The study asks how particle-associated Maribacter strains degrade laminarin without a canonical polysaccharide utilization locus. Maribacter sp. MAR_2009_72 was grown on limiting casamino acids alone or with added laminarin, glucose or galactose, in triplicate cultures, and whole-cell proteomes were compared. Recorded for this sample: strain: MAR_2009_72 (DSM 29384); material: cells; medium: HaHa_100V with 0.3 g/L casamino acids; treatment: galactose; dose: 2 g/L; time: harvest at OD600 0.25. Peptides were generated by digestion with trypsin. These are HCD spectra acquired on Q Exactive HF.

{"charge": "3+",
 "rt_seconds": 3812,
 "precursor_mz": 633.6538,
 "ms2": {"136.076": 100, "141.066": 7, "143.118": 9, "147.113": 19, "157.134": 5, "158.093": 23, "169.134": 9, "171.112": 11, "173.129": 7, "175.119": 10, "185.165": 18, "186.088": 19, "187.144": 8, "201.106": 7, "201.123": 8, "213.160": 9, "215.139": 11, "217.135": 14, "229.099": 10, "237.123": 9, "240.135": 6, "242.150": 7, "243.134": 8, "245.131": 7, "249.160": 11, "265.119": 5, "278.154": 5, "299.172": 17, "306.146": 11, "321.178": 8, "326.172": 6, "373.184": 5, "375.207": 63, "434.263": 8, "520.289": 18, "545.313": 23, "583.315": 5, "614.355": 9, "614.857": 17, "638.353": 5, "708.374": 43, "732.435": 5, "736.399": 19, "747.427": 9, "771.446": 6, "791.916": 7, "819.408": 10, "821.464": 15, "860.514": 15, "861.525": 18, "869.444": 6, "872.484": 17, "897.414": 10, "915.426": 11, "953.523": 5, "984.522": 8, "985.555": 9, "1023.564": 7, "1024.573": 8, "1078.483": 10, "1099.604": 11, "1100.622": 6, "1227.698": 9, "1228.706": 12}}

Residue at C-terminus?
Residue: lysine (K).

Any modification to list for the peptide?
No.

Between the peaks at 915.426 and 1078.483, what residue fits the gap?
Gap: 163.057 | Match: tyrosine (Y) | Residue mass: 163.063

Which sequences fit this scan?
LMKDYYTYLYGLPMK [99%]

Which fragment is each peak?
136.076 → imm Y
375.207 → y3
708.374 → y6
545.313 → y5
147.113 → y1
821.464 → y7
217.135 → a2
915.426 → b7
171.112 → int. GL
229.099 → int. PM
819.408 → y13-NH3++
1078.483 → b8
897.414 → b7-H2O
143.118 → int. GL-CO
237.123 → int. YT-CO
984.522 → y8
201.106 → int. PM-CO
245.131 → b2
278.154 → y2
265.119 → int. YT
Probably mixed in: NAIEPFQNITSHILSSK, charge 3, m/z 633.67; its peaks: b2 186.088, b3 299.172, y3 321.178, y4 434.263, y8 872.484, y10 1099.604